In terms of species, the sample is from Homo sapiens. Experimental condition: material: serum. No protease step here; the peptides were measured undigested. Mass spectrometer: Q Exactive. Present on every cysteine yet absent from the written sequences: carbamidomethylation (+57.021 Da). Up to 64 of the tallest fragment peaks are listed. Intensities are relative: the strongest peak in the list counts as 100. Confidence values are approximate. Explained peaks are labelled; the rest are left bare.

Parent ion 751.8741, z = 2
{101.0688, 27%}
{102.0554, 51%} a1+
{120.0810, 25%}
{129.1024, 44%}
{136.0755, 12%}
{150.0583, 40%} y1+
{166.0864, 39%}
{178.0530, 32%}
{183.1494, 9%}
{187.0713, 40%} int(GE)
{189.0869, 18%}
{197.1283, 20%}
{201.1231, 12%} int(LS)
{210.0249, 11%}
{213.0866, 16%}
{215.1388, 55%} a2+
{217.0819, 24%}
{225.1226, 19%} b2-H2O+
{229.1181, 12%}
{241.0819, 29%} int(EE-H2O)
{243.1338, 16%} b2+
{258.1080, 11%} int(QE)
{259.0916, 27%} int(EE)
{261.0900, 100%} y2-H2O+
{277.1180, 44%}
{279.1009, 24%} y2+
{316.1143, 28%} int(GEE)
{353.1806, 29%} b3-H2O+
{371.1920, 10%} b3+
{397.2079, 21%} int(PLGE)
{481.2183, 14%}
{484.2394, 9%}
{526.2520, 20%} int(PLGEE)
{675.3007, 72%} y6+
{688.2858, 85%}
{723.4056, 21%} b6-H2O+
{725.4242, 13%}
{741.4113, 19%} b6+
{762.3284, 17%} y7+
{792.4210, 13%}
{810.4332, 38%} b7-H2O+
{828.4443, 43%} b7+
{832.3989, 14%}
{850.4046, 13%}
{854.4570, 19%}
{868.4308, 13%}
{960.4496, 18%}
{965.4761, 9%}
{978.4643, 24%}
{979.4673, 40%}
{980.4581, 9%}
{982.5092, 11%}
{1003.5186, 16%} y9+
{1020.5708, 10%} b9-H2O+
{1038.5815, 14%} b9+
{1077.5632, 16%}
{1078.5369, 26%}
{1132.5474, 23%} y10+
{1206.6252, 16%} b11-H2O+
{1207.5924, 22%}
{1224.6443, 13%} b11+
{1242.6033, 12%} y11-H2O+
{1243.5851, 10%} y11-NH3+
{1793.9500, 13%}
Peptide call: ELQEKLSPLGEEM (prob. 0.99)
PTMs: none; Formula: C64H107N15O24S; Matched intensity: 54%; Protein match: Apolipoprotein A-I (APOA1, P02647); Neutral mass: 1501.734 Da; Residues the ladder does not order: E1-L2, K5-L6, P8-L9, G10-E11